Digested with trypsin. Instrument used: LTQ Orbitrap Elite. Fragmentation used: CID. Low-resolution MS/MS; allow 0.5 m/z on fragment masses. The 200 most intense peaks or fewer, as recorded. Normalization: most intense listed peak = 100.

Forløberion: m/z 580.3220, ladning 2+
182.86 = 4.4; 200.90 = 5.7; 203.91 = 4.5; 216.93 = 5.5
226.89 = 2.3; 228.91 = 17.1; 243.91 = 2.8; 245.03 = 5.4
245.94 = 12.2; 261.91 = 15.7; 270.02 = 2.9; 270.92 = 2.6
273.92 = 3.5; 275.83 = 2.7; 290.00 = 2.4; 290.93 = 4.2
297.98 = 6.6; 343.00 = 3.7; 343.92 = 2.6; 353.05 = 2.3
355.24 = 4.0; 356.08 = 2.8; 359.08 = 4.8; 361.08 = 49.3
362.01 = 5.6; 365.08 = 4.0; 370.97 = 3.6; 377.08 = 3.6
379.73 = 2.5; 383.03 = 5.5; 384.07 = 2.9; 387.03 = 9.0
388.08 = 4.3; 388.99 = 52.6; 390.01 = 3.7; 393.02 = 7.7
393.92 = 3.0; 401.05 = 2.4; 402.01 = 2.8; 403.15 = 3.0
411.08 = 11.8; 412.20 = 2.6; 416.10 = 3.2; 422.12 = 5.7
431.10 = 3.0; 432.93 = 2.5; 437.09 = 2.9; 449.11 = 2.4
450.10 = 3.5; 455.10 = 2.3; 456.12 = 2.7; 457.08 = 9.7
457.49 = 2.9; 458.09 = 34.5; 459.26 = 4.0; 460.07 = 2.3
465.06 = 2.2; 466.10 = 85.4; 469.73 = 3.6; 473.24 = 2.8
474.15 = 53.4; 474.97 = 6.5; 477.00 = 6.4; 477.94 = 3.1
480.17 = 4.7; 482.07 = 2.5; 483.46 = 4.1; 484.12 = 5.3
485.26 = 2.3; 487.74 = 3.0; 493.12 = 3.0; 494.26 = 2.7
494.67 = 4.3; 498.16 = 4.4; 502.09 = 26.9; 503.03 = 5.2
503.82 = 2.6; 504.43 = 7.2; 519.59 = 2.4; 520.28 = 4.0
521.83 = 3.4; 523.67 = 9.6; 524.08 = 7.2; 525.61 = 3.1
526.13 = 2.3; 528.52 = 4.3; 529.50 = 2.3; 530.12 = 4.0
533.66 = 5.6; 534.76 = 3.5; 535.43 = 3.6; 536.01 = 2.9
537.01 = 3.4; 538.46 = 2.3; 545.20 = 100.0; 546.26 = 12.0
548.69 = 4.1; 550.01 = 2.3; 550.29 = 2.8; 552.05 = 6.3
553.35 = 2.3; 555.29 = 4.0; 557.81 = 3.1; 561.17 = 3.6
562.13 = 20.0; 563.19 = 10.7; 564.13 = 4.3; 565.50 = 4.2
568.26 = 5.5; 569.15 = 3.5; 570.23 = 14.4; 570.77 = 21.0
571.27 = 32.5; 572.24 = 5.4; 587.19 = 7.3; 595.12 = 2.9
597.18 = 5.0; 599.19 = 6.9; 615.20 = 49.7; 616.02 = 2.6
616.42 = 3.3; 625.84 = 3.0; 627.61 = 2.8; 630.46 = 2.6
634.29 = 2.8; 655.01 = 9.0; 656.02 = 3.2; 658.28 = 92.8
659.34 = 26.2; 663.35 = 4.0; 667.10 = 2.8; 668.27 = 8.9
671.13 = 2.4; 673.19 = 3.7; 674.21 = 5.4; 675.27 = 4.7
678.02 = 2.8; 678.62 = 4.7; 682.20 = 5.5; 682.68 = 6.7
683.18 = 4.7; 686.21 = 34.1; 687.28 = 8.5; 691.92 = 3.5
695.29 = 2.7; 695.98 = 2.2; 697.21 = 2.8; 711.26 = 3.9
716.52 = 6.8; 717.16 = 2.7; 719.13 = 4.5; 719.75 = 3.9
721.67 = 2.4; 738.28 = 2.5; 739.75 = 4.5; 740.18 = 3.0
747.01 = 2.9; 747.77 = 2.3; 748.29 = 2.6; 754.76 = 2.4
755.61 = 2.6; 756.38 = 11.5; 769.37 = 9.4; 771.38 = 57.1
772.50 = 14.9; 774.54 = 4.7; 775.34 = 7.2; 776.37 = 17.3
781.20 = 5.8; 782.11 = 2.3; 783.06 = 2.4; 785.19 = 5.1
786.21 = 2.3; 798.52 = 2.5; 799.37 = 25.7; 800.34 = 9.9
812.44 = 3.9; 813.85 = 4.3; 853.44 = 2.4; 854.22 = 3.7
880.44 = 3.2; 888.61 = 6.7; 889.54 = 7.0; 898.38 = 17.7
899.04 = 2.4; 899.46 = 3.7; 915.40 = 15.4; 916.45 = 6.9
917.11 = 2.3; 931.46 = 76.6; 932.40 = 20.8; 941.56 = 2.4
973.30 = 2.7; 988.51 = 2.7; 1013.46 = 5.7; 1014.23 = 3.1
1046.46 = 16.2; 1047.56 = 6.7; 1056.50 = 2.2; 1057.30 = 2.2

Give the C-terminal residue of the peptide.
Lysine (K)

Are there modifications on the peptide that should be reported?
Yes, it has carbamidomethylation on C3.

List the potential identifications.
LDC[Carbamidomethyl]LLAIVDK, secure

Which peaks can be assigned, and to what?
- 228.91: b2
- 261.91: y2
- 361.08: y3 or a3
- 370.97: b3-H2O
- 388.99: b3
- 390.01: b3 M+1
- 457.08: y4-NH3 or y8-H2O++
- 466.10: y8++
- 474.15: y4
- 474.97: y4 M+1
- 484.12: b4-H2O
- 485.26: b4-H2O M+1
- 502.09: b4
- 503.03: b4 M+1
- 523.67: y9++
- 545.20: y5
- 546.26: y5 M+1
- 571.27: prec-H2O++
- 597.18: b5-H2O
- 615.20: b5
- 616.02: b5 M+1
- 658.28: y6
- 659.34: y6 M+1
- 668.27: b6-H2O
- 686.21: b6
- 687.28: b6 M+1
- 771.38: y7
- 772.50: y7 M+1
- 799.37: b7
- 800.34: b7 M+1
- 898.38: b8
- 931.46: y8
- 932.40: y8 M+1
- 1013.46: b9
- 1046.46: y9
- 1047.56: y9 M+1

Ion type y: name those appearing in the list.
y2, y4, y5, y6, y7, y8 and y9.

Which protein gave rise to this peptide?
Ribose-phosphate pyrophosphokinase (prs, A0A179BSA6, Rhizobium leguminosarum), residues 181 to 190 (not unique: other genes encoding it, 3).